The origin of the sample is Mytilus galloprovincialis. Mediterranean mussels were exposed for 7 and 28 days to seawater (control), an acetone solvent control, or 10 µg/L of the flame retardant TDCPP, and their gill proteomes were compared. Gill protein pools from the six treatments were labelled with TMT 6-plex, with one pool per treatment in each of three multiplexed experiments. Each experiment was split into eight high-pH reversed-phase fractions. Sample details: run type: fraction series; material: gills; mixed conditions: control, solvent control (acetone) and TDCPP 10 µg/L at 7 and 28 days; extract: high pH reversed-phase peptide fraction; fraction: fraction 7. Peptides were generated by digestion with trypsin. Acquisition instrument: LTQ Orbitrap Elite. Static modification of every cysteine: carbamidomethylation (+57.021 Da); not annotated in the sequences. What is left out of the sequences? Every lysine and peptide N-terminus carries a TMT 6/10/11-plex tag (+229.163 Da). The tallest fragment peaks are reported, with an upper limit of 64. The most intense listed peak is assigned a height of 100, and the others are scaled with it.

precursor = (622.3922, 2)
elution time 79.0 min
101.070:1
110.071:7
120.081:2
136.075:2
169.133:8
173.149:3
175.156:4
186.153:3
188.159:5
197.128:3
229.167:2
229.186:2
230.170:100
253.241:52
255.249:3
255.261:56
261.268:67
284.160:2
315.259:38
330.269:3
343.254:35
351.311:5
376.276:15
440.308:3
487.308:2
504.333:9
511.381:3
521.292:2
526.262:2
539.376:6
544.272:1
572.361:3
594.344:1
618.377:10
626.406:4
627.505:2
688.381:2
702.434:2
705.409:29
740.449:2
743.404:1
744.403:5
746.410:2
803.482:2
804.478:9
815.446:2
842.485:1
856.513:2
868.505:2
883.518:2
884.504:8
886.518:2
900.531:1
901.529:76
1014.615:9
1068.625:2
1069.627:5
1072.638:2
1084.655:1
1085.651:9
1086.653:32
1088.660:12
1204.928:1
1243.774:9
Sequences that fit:
- LPVSNQK, probability 99%
Mods: only the fixed ones
Elemental formula: C50[13C]8H100N12[15N]2O15
Error: -0.3 ppm
Matched intensity: 53%
Backbone bonds with an ion: 6 of 6
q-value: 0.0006
Taxon: Mytilus galloprovincialis
Neutral mass: 1242.770 Da
Explained peaks:
- 376.276: y1
- 504.333: y2
- 618.377: y3
- 705.409: y4
- 804.478: y5
- 901.529: y6
- 343.254: b1
- 440.308: b2
- 539.376: b3
- 626.406: b4
- 740.449: b5
- 868.505: b6
- 487.308: y2-17
- 688.381: y4-17
- 883.518: y6-18
- 884.504: y6-17
- 315.259: a1
- 511.381: a3
- 1243.774: precursor
- 284.160: int. PVS
- 526.262: int. PVSNQ
- 101.070: imm Q
- 230.170: tag ion